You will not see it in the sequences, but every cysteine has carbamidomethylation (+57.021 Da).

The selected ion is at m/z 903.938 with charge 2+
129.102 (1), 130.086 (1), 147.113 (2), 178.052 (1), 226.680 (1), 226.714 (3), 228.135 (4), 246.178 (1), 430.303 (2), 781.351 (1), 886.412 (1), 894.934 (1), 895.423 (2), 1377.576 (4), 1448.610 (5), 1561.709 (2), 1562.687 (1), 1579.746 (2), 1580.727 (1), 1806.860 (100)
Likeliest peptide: VQVQDNEGCPVEALVK + a sodium ion in place of a proton (+21.982 Da) (site open)
Est. probability: 0.40
Runners-up: another sequence or form (0.60)
Measured neutral mass: 1805.861 Da
Fragment ions: [(147.113, "y1"), (246.178, "y2"), (430.303, "y4"), (1579.746, "y14"), (228.135, "b2"), (1377.576, "b12"), (1448.610, "b13"), (1561.709, "b14"), (129.102, "y1-H2O"), (130.086, "y1-NH3"), (894.934, "p-H2O++"), (895.423, "p-NH3++"), (1806.860, "p")]

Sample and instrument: In terms of species, the sample is from Homo sapiens. Protein cleavage by trypsin. Instrument: Orbitrap Exploris 480. Fragment peaks have been charge-reduced to 1+ wherever their charge could be determined.